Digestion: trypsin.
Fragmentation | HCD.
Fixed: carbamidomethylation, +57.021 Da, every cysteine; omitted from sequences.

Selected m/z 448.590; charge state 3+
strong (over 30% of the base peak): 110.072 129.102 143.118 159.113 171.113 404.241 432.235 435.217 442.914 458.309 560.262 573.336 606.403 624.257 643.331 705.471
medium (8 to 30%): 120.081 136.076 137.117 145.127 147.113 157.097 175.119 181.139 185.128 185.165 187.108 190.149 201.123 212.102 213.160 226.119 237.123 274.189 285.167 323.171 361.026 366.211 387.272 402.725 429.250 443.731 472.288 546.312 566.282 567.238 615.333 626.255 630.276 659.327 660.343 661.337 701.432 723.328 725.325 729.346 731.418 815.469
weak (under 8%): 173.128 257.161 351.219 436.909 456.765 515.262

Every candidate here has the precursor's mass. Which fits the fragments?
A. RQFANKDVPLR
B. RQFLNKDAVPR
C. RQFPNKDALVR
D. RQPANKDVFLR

RQFPNKDALVR, labeled C. Series b and y, matched ions: 4 for A, 4 for B, 13 for C and 2 for D.

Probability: 0.99
Peaks accounted for:
120.081,Imm-F
175.119,y1
257.161,y2-NH3
274.189,y2
285.167,b2
351.219,y6++
387.272,y3
404.241,a3
432.235,b3
435.217,b7-NH3++
442.914,precursor-NH3+++
443.731,b7++
456.765,y8++
458.309,y4
573.336,y5
615.333,a5
643.331,b5
701.432,y6
815.469,y7